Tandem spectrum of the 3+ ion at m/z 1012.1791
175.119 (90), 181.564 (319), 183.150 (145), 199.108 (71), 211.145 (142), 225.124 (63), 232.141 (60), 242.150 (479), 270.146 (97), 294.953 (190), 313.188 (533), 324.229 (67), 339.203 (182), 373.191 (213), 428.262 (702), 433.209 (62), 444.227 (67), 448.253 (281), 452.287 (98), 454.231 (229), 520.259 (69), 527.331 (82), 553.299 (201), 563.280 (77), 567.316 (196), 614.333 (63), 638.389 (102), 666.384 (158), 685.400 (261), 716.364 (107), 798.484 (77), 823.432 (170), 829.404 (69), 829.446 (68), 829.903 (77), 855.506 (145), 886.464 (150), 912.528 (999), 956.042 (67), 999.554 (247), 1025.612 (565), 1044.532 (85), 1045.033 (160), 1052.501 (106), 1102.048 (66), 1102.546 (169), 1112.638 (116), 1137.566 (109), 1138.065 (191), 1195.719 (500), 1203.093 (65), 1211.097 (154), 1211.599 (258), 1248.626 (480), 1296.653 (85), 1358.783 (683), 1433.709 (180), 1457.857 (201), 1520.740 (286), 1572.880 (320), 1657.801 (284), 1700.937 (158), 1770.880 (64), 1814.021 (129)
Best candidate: AK[Acetyl]AMK[Acetyl]FADGFLIHSGQPVNDFIDTATR
Confidence: 90%
Modified residues: acetylation on K2 and acetylation on K5
Molecular formula: C136H208N36O41S
Error: +4.5 ppm
Bonds covered: 17 of 26
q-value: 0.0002
Measured neutral mass: 3033.515 Da
Residues whose order the peaks leave open: A1-K2, G9-L11, G15-Q16, P17-V18, N19-D20, F21-I22, T24-T26
Labelled peaks:
175.119 90 y1
181.564 319 ?
183.150 145 ?
199.108 71 ?
211.145 142 ?
225.124 63 b2-NH3
232.141 60 ?
242.150 479 b2
270.146 97 ?
294.953 190 ?
313.188 533 b3
324.229 67 ?
339.203 182 ?
373.191 213 internal K[Acetyl]AM
428.262 702 ?
433.209 62 internal DGFL
444.227 67 b4
448.253 281 y4
452.287 98 ?
454.231 229 ?
520.259 69 internal AMK[Acetyl]F
527.331 82 ?
553.299 201 ?
563.280 77 y5
567.316 196 ?
614.333 63 b5
638.389 102 ?
666.384 158 ?
685.400 261 ?
716.364 107 ?
798.484 77 ?
823.432 170 y7
829.404 69 y15^2+
829.446 68 ?
829.903 77 y15^2+ isotope
855.506 145 ?
886.464 150 ?
912.528 999 ?
956.042 67 ?
999.554 247 ?
1025.612 565 ?
1044.532 85 y19^2+
1045.033 160 y19^2+ isotope
1052.501 106 y9
1102.048 66 y20^2+
1102.546 169 y20^2+ isotope
1112.638 116 ?
1137.566 109 y21^2+
1138.065 191 y21^2+ isotope
1195.719 500 ?
1203.093 65 ?
1211.097 154 y22^2+
1211.599 258 y22^2+ isotope
1248.626 480 y11
1296.653 85 ?
1358.783 683 ?
1433.709 180 y13
1457.857 201 ?
1520.740 286 y14
1572.880 320 ?
1657.801 284 y15
1700.937 158 ?
1770.880 64 y16
1814.021 129 ?

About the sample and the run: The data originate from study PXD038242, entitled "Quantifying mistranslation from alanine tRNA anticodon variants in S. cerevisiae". Sample: Saccharomyces cerevisiae. Sample details: material: cells; medium: medium lacking leucine and uracil. The peptides result from digestion with trypsin. MS/MS on Orbitrap Eclipse, fragmentation by HCD.